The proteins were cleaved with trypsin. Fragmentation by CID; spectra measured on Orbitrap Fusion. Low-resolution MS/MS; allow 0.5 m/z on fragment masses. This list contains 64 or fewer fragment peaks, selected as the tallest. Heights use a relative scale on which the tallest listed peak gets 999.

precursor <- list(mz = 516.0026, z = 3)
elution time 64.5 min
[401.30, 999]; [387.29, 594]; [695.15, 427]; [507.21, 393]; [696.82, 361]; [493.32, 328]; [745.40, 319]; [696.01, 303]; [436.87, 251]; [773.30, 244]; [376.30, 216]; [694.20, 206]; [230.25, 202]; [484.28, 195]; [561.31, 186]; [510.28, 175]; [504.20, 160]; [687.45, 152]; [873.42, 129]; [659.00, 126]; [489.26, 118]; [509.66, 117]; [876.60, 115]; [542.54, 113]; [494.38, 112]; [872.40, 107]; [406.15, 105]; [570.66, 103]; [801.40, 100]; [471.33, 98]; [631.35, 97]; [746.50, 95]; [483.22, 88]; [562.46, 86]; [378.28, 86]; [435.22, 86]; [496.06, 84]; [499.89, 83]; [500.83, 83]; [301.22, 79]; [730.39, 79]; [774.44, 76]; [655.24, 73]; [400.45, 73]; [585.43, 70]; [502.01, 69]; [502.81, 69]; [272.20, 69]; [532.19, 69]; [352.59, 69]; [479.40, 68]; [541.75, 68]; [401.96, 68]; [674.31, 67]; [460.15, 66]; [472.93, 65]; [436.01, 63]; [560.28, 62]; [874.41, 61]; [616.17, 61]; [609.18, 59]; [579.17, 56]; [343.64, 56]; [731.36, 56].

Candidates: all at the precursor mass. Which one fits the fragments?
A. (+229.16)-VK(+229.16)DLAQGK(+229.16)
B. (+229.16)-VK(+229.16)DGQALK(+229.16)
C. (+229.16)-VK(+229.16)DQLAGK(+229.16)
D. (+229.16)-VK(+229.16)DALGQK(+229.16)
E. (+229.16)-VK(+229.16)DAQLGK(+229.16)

Candidate D, (+229.16)-VK(+229.16)DALGQK(+229.16). Counting the matched b and y ions gives 9 for A, 10 for B, 8 for C, 13 for D and 11 for E.

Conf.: 99%
Fragment assignments:
301.22	a1
376.30	y1
401.30	b3++
436.87	b4++
484.28	b5-H2O++
493.32	b5++
504.20	y2
510.28	precursor-H2O+++
561.31	y3
562.46	y3 M+1
674.31	y4
745.40	y5
746.50	y5 M+1
801.40	b3
872.40	b4